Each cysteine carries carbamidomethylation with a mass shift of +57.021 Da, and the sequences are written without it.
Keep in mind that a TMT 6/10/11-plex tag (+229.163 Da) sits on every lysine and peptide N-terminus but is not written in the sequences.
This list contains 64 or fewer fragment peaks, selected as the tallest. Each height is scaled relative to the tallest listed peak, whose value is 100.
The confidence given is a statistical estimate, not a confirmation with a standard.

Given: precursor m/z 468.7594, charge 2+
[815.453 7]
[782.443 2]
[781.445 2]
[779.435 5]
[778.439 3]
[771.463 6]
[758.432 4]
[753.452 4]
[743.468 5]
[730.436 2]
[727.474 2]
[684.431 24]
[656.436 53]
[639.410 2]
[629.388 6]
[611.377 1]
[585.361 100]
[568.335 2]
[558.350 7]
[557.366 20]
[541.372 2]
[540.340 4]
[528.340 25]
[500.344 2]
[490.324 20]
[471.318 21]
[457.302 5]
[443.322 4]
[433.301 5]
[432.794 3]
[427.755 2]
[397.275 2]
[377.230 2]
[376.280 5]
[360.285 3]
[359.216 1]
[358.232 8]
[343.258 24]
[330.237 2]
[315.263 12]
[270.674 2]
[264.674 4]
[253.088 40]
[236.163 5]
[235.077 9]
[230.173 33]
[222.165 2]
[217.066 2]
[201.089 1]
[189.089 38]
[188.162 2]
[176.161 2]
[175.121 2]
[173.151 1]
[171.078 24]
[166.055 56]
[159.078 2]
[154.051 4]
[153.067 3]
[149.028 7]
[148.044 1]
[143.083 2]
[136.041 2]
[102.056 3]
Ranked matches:
* LQGGVSM(ox) - almost certain
Molecular formula: C36[13C]4H70N9[15N]O13S
Mass error: +10.0 ppm
Explained intensity: 73%
Bond coverage: 6 of 6
Protein: Glycolate oxidase iron-sulfur subunit (Dhaf_4384, B8FVI7)
Residues: 388-394
Specificity: one end was not made by the enzyme
Residues whose order the peaks leave open: none
Peak identities:
* 585.36 = b4
* 166.06 = y1
* 656.44 = a5
* 253.09 = y2
* 189.09 = y2-CH4SO
* 230.17 = intact tag
* 528.34 = b3
* 684.43 = b5
* 343.26 = b1
* 471.32 = b2
* 557.37 = a4
* 315.26 = a1
* 235.08 = y2-H2O
* 771.46 = b6
* 743.47 = a6
* 443.32 = a2
* 753.45 = b6-H2O
* 102.06 = y1-CH4SO
* 568.34 = b4-NH3
* 500.34 = a3
* 148.04 = y1-H2O

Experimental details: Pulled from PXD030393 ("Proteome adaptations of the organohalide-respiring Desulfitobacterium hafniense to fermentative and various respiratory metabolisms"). The material is from Desulfitobacterium hafniense DCB-2. Sample conditions: strain: DCB-2; material: cells; extract: OFF-Gel peptide fraction; fraction: 06. Proteolysis: trypsin. The peptide ions were fragmented by HCD; the mass spectrometer was Orbitrap Fusion Lumos.